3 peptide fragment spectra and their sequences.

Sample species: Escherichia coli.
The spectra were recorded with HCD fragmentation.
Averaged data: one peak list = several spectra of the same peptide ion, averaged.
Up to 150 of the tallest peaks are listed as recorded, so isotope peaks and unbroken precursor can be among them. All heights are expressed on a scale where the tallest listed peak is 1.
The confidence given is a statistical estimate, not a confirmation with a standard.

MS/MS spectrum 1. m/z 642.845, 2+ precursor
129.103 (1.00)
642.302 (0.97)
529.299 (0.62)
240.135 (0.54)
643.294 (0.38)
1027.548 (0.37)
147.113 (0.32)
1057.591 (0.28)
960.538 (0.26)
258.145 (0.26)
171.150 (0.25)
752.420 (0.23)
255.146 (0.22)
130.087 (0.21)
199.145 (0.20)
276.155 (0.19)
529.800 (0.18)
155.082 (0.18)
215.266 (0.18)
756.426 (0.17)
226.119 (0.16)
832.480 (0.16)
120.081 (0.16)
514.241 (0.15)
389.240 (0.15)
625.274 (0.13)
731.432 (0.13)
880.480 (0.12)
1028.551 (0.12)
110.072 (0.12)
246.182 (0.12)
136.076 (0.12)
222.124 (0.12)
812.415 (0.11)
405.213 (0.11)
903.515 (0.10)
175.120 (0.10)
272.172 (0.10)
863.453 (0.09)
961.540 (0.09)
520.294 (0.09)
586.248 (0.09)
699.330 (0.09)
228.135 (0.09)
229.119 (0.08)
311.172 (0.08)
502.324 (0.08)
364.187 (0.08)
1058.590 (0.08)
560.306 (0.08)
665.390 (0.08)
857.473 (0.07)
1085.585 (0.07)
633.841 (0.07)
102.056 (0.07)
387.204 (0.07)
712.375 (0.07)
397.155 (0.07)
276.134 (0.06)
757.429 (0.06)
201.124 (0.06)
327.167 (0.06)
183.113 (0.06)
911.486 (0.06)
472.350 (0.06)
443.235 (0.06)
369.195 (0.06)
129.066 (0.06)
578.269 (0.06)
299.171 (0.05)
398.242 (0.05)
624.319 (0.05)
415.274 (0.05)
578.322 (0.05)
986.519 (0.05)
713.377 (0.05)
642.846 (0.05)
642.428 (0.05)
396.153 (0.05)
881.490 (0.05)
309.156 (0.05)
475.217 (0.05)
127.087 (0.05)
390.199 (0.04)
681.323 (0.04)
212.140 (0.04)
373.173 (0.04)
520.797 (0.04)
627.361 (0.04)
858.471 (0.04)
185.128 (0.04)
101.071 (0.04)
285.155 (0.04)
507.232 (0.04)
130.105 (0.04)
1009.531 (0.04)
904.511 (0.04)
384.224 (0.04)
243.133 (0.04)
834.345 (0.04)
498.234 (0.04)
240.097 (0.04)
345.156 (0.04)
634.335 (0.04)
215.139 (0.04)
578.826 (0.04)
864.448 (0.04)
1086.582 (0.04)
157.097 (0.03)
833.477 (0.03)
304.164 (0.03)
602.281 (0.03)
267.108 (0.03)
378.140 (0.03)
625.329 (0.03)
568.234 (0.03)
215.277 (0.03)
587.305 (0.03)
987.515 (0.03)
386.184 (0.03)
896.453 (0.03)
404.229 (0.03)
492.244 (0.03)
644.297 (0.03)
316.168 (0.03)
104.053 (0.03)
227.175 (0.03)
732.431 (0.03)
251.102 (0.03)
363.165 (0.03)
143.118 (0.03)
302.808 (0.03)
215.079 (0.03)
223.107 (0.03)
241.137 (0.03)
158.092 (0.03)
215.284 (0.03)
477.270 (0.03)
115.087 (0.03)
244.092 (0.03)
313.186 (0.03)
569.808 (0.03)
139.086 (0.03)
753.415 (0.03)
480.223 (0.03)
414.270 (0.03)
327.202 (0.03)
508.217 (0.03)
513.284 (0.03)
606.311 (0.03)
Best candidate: EKFQSYLLEK
ID confidence: 99%
Matched peaks:
* 129.103 = y1-H2O
* 240.135 = b2-H2O
* 1027.548 = y8
* 147.113 = y1
* 258.145 = b2
* 752.420 = y6
* 130.087 = y1-NH3
* 276.155 = y2
* 120.081 = immonium F
* 389.240 = y3
* 880.480 = y7
* 1028.551 = y8 13C
* 136.076 = immonium Y
* 405.213 = b3
* 863.453 = y7-NH3
* 502.324 = y4
* 364.187 = SYL internal
* 665.390 = y5
* 633.841 = parent-H2O++
* 102.056 = a1
* 387.204 = b3-H2O
* 578.322 = y9++
* 642.846 = parent++
* 881.490 = y7 13C
* 101.071 = immonium Q
* 130.105 = y1-H2O 13C
* 1009.531 = b8
* 345.156 = FQS-H2O internal
* 634.335 = parent-NH3++
* 578.826 = y9++ 13C
* 864.448 = y7-NH3 13C
* 896.453 = b7
* 404.229 = KFQ internal
* 492.244 = QSYL internal
* 363.165 = FQS internal
* 241.137 = b2-H2O 13C
* 477.270 = SYLL internal
* 753.415 = y6 13C

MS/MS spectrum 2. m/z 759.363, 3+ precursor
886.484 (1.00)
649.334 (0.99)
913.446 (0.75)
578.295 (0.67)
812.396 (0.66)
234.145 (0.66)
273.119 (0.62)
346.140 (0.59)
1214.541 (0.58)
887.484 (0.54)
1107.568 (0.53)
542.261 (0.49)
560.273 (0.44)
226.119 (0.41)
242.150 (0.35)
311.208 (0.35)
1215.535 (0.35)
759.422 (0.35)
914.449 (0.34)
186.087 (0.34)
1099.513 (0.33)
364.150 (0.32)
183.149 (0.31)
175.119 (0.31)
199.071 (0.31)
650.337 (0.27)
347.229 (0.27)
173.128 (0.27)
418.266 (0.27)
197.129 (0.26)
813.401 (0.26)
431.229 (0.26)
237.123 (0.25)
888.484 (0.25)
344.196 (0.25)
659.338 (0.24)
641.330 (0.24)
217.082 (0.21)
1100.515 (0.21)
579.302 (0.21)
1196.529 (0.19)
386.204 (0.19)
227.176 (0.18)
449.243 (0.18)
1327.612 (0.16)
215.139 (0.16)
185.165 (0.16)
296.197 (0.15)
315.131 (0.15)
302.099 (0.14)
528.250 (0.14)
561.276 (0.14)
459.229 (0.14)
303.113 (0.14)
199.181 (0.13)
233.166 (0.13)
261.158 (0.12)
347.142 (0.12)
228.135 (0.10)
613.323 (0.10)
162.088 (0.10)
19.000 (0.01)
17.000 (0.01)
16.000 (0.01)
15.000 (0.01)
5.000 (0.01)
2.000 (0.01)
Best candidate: ESFLTVSGQLN(+0.98)GETYAC(+57.02)ALSK
ID confidence: 99%
Matched peaks:
* 649.334 = y6
* 913.446 = y8
* 812.396 = y7
* 234.145 = y2
* 273.119 = SGQ internal
* 346.140 = b3-H2O
* 1214.541 = y11
* 560.273 = b5-H2O
* 242.150 = QL internal
* 1215.535 = y11 13C
* 914.449 = y8 13C
* 186.087 = GQ internal
* 1099.513 = y10
* 364.150 = b3
* 199.071 = b2-H2O
* 650.337 = y6 13C
* 347.229 = y3
* 418.266 = y4
* 197.129 = LT-H2O internal
* 813.401 = y7 13C
* 659.338 = b6-H2O
* 217.082 = b2
* 1100.515 = y10 13C
* 1196.529 = y11-H2O
* 386.204 = SGQL internal
* 449.243 = SFLT internal
* 1327.612 = y12
* 215.139 = LT internal
* 302.099 = N(+0.98)GE internal
* 561.276 = b5-H2O 13C
* 459.229 = b4-H2O
* 303.113 = AC(+57.02)A internal
* 233.166 = FL-CO internal
* 261.158 = FL internal
* 347.142 = b3-H2O 13C

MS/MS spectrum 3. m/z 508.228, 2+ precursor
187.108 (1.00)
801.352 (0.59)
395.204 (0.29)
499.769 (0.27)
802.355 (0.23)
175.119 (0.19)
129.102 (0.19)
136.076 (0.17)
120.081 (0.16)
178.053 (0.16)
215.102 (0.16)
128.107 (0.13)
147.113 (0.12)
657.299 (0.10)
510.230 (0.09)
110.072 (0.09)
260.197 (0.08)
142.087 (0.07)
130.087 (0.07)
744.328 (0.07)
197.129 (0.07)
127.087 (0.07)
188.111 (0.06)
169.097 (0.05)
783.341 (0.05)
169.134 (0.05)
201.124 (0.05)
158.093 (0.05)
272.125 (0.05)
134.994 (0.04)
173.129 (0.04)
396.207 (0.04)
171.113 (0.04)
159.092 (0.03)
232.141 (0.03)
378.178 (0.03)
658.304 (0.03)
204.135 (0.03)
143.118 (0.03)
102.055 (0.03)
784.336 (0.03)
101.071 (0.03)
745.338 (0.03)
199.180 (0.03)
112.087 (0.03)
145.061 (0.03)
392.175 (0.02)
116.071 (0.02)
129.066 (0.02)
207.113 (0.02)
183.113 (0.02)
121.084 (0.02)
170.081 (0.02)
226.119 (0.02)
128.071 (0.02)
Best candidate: DVGSFDYGR
ID confidence: 99%
Matched peaks:
* 187.108 = a2
* 801.352 = y7
* 395.204 = y3
* 802.355 = y7 13C
* 175.119 = y1
* 136.076 = immonium Y
* 120.081 = immonium F
* 215.102 = b2
* 657.299 = y5
* 510.230 = y4
* 744.328 = y6
* 188.111 = a2 13C
* 783.341 = y7-H2O
* 158.093 = y1-NH3
* 272.125 = b3
* 396.207 = y3 13C
* 232.141 = y2
* 378.178 = y3-NH3
* 658.304 = y5 13C
* 784.336 = y7-H2O 13C
* 745.338 = y6 13C
* 112.087 = immonium R-NH3
* 145.061 = GS internal
* 392.175 = y7-H2O++
* 121.084 = immonium F 13C